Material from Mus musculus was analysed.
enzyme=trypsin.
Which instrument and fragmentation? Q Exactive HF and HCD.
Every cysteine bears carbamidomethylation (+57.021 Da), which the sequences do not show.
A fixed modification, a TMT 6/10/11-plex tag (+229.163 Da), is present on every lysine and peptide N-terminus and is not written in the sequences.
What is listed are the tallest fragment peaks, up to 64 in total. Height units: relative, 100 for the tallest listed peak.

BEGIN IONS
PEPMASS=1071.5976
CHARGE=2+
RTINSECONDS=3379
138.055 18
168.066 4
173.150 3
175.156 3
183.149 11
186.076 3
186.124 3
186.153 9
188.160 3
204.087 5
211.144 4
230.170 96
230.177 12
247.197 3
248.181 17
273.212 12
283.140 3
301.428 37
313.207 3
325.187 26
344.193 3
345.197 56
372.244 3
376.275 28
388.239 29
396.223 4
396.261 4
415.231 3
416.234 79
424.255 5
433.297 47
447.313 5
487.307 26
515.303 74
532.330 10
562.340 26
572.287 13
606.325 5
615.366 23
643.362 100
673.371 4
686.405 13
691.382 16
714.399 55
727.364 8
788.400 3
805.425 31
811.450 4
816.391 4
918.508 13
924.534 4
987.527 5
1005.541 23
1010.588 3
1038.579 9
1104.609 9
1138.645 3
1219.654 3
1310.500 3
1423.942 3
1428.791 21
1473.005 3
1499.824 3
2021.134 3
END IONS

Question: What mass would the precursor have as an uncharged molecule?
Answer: The calculation (m/z − 1.00728) × 2 returns 2141.181 Da.

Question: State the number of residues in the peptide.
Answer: Peptide length = 16 residues.

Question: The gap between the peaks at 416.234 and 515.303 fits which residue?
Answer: The step is 99.069; valine (V) has residue mass 99.068 and matches it.

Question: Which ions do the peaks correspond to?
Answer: y1 376.275, y2 433.297, y3 562.340, y4 691.382, y5 805.425, y6 918.508, y7 1005.541, y8 1104.609, y11 1428.791, y12 1499.824, b1 345.197, b2 416.234, b3 515.303, b4 643.362, b5 714.399, b6 811.450, b7 924.534, b8 1038.579, y4-H2O 673.371, y5-NH3 788.400, y7-H2O 987.527, a2 388.239, a3 487.307, a4 615.366, a5 686.405, a8 1010.588, int. PL-CO 183.149, int. PL 211.144, int. PLN 325.187, int. VQAP 396.223, int. PLNV 424.255, cleaved tag 230.170

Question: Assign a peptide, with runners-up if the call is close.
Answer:
1. DAVQAPLNVSLNEEGK - 0.99